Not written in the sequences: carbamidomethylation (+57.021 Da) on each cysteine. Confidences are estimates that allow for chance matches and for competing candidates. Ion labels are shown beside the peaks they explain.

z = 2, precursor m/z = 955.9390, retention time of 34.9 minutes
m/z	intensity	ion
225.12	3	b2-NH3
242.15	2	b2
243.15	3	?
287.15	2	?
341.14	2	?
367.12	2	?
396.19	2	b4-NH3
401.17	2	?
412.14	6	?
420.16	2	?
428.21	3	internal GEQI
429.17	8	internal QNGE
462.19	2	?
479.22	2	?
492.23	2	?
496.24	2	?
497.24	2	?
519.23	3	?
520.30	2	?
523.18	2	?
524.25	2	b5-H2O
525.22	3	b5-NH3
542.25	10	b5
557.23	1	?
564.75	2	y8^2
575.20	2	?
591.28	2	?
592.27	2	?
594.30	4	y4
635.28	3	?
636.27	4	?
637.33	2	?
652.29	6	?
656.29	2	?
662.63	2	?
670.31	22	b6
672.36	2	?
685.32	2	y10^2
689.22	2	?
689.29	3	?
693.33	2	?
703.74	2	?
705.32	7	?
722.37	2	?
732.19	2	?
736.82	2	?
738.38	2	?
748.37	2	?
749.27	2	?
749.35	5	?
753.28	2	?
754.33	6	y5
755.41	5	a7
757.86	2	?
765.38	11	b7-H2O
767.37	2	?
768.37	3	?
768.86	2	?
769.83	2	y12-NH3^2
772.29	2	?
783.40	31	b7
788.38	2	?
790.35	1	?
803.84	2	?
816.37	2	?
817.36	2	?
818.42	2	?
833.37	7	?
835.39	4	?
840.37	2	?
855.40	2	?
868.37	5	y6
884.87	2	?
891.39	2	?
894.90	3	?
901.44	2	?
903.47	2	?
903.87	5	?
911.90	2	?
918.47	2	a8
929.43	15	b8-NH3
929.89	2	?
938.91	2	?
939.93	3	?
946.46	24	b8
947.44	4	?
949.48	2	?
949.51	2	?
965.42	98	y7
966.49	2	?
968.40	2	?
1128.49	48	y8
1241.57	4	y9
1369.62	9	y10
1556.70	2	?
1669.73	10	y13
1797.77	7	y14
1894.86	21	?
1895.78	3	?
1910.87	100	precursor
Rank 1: LQNGEQIYPNCQYQR
Estimated probability: 99%
Mods: only the fixed ones; Cleavages seen: 9 of 14; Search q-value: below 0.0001

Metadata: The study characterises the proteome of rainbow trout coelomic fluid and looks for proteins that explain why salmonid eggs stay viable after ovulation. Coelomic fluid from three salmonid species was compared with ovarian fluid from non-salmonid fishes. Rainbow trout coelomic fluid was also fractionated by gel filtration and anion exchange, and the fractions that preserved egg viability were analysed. Peptides were produced with trypsin as the protease. The instrument in this experiment was timsTOF Pro.